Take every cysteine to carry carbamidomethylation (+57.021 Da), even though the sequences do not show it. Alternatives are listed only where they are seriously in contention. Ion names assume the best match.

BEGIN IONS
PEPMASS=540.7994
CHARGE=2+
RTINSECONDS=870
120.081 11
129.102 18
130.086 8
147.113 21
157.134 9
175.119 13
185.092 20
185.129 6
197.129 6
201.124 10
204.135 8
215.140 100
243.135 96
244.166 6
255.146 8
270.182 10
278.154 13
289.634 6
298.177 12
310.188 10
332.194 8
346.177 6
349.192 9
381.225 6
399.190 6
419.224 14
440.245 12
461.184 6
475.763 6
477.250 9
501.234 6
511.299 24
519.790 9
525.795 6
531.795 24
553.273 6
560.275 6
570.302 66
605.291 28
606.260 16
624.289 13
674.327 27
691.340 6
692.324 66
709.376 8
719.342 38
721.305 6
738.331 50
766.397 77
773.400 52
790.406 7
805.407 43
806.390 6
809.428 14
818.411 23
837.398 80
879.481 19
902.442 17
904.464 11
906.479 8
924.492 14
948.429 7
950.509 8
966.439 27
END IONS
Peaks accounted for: 175.119 is y1; 570.302 is y6; 185.092 is b2; 298.177 is b3; 511.299 is b5; 809.428 is b9; 906.479 is b10; 255.146 is y2-NH3; 553.273 is y6-NH3; 709.376 is y7-NH3; 766.397 is y8-NH3; 879.481 is y9-NH3; 440.245 is y9-NH3++; 475.763 is y10-NH3++; 270.182 is a3; 531.795 is parent-H2O++
Peptide: (+42.01)-AALGRPGSGPR (very strong)
Theoretical neutral mass: 1079.5836 Da
Explained intensity: 25%
Species: Homo sapiens
Precursor neutral mass: 1079.584 Da
Residues whose order the peaks leave open: A1-A2, G4-R5, P6-G9

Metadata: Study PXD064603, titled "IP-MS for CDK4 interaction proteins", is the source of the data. Material from Homo sapiens was analysed. The sample: strain: HEK-293T; material: cells; genotype: Flag empty vector; treatment: anti-Flag immunoprecipitation; time: 48 h after transfection; extract: Flag M2-agarose pull-down, SDS-PAGE. Enzyme: trypsin. MS instrument: Orbitrap Fusion Lumos | fragmentation: HCD.